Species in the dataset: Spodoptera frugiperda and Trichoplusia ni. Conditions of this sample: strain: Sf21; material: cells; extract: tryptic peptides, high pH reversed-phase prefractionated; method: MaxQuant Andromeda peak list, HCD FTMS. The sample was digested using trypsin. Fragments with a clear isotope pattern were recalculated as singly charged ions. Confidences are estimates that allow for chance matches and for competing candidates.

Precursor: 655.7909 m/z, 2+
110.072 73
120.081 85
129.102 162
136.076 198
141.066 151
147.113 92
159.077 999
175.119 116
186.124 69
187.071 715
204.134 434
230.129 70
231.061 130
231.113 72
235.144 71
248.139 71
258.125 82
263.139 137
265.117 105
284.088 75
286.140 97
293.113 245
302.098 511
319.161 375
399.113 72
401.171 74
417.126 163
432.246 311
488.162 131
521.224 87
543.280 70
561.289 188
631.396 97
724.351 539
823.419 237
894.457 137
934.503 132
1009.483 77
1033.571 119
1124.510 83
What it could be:
#1 DADDAVYELN(+0.98)GK (prob. 99%)
Modified residues: deamidation on N10
Chemical formula: C55H83N13O24
Theoretical neutral mass: 1309.5674 Da
Precursor mass error: -0.1 ppm
Matched intensity: 85%
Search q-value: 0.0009
Marked peaks:
y1+	147.113
y2+	204.134
y3+	319.161
y4+	432.246
y5+	561.289
y6+	724.351
y7+	823.419
y8+	894.457
y9+	1009.483
y10+	1124.510
b2+	187.071
b3+	302.098
b4+	417.126
b5+	488.162
y1-H2O+	129.102
y2-H2O+	186.124
y5-H2O+	543.280
b3-H2O+	284.088
b4-H2O+	399.113
a2+	159.077
internal DD	231.061
internal VY-CO	235.144
internal VY	263.139
internal YE-CO	265.117
internal DAV	286.140
internal YE	293.113
internal YELN(+0.98)	521.224
imm(Y)	136.076